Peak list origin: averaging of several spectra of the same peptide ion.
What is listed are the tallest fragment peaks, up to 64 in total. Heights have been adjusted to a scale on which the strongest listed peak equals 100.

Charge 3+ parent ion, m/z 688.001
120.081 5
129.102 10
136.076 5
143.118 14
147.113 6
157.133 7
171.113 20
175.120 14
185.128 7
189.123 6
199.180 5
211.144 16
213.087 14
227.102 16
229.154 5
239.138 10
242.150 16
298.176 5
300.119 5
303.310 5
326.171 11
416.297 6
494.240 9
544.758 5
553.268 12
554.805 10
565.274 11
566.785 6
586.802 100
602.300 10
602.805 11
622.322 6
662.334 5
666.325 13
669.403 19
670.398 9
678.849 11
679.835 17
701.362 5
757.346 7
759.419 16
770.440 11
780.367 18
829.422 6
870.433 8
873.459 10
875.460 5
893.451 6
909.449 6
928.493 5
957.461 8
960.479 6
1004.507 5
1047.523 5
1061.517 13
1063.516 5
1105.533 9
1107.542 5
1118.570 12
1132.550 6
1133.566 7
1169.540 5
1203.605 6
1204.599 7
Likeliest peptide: DAQQKGEISPDINTAMTSR (confident, 99%)
Modified residues: none | Elemental formula: C83H140N26O33S | Explained intensity: 19% | Protein: HTH-type transcriptional regulator UidR (uidR, P0ACT6) | Taxon: Escherichia coli | Residues the ladder does not order: D1-E7, P10-D11, M16-S18
Annotation:
780.367: y7+
175.120: y1+
666.325: y6+
553.268: y10++
565.274: y5+
1105.533: y10+
494.240: y4+
957.461: b9+
870.433: b8+
757.346: b7+
893.451: y8+
1169.540: b11+
544.758: y10-NH3++

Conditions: The specimen is from Escherichia coli. Fragmentation type: HCD.